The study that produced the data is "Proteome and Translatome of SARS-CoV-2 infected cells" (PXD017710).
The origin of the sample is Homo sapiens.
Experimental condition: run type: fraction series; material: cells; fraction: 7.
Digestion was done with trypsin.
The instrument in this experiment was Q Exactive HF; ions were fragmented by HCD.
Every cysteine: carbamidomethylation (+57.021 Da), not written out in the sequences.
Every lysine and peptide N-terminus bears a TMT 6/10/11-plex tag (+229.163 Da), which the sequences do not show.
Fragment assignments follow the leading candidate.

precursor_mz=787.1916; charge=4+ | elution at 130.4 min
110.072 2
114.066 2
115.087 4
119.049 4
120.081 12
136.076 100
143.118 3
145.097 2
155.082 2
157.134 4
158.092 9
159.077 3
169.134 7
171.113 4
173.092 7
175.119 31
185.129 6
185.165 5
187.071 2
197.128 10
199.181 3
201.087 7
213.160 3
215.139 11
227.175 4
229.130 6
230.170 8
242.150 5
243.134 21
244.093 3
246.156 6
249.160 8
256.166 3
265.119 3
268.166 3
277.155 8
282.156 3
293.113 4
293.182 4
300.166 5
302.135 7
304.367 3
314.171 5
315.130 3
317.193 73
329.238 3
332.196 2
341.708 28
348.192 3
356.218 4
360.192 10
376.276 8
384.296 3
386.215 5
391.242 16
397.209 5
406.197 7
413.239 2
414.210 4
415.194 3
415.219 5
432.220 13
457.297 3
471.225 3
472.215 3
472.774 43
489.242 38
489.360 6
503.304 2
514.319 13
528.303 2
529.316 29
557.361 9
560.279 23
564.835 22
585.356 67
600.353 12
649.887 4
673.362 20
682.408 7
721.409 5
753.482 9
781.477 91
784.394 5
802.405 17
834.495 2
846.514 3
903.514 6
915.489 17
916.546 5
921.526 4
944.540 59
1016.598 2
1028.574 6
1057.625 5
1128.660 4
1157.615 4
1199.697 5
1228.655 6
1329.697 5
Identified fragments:
- immonium Y, 136.076
- internal-AV-CO, 143.118
- internal-TA-CO, 145.097
- internal-TA-H2O, 155.082
- internal-LA-CO, 157.134
- y1-NH3, 158.092
- internal-N(deam)A-CO, 159.077
- internal-PV-CO, 169.134
- internal-AV, 171.113
- internal-TA, 173.092
- y1, 175.119
- internal-LA, 185.129
- internal-VL-CO, 185.165
- internal-N(deam)A, 187.071
- internal-PV, 197.128
- internal-IL-CO, 199.181
- internal-AE, 201.087
- internal-VL, 213.160
- internal-LT, 215.139
- internal-IL, 227.175
- y2-NH3, 229.130
- whole tag, 230.170
- internal-AAV, 242.150
- internal-LE, 243.134
- internal-AGN(deam), 244.093
- y2, 246.156
- internal-YL-CO, 249.160
- internal-LAA, 256.166
- internal-EY-CO, 265.119
- internal-APV, 268.166
- internal-YL, 277.155
- internal-EY, 293.113
- y3-NH3, 300.166
- internal-TAE, 302.135
- internal-AEI, 314.171
- internal-AGN(deam)A, 315.130
- y3, 317.193
- b1, 329.238
- internal-YLA, 348.192
- internal-EIL, 356.218
- internal-PVY, 360.192
- internal-LEY, 406.197
- internal-AVLE, 413.239
- y4-H2O, 414.210
- y4-NH3, 415.194
- internal-LTAE, 415.219
- y4, 432.220
- b3, 457.297
- y5-NH3, 472.215
- y5, 489.242
- b4, 514.319
- a5, 557.361
- y6, 560.279
- b5, 585.356
- y7, 673.362
- b6, 682.408
- a7, 753.482
- b7, 781.477
- y8-H2O, 784.394
- y8, 802.405
- y9, 915.489
- a8, 916.546
- b8, 944.540
- y10, 1028.574
- b9, 1057.625
- b10, 1128.660
- y11, 1157.615
- b11, 1199.697
- y12, 1228.655
- y13, 1329.697
Peptide matches:
1) VGAGAPVYLAAVLEYLTAEILELAGN(deam)AAR (very strong)
Modified residues: deamidation on N26
Molecular formula: C141[13C]4H234N33[15N]O43
Mass error: +3.2 ppm
Cleavages seen: 23 of 28
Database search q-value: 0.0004
Measured neutral mass: 3144.737 Da